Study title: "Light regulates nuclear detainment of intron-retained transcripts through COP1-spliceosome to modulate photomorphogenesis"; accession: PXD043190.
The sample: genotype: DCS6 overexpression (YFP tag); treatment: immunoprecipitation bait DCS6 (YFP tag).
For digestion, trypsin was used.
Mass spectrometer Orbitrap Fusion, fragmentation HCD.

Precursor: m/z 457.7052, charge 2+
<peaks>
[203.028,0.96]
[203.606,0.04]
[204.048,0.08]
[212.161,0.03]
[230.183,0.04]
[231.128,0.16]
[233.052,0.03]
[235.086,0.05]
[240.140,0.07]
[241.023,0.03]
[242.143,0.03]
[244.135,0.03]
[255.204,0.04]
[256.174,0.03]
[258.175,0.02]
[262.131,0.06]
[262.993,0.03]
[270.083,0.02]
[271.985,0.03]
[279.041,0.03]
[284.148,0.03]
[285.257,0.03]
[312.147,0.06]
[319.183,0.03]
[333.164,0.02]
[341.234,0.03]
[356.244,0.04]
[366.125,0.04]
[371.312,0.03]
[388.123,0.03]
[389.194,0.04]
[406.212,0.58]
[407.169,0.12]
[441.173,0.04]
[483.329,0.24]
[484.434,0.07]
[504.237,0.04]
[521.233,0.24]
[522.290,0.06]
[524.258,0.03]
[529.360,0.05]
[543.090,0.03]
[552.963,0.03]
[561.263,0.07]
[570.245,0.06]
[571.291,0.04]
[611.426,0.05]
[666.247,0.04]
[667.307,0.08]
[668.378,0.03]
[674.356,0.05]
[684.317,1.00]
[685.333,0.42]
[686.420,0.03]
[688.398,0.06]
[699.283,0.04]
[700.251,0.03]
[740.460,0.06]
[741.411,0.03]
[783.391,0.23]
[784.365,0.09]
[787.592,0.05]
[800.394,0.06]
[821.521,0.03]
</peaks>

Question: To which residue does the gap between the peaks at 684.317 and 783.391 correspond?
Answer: That is a gap of 99.074, so it matches valine (V) (residue mass 99.068).

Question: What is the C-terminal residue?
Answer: That is arginine (R).

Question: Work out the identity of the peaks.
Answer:
ion	m/z
y3 +GSR	319.18
y4 +S	406.21
y4^2	203.61
y5 +D	521.23
y6 +Y	684.32
y7 +V	783.39
b2 +MV	231.13
y2-H2O	244.14
y4-NH3	389.19
y5-NH3	504.24
y6-NH3	667.31

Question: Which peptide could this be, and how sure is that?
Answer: MVYDSGSR
Match confidence: 99%

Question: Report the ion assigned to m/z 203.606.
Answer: The annotation at m/z 203.606 is y4^2, which stands for the last 4 residues (SGSR), charge 2+.

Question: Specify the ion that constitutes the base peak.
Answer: m/z 684.317 = y6; the last 6 residues (YDSGSR), charge 1+.

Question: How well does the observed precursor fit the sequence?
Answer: Compared with the calculated m/z (457.7055), the error amounts to -0.6 ppm.

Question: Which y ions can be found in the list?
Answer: y3, y4, y5, y6 and y7.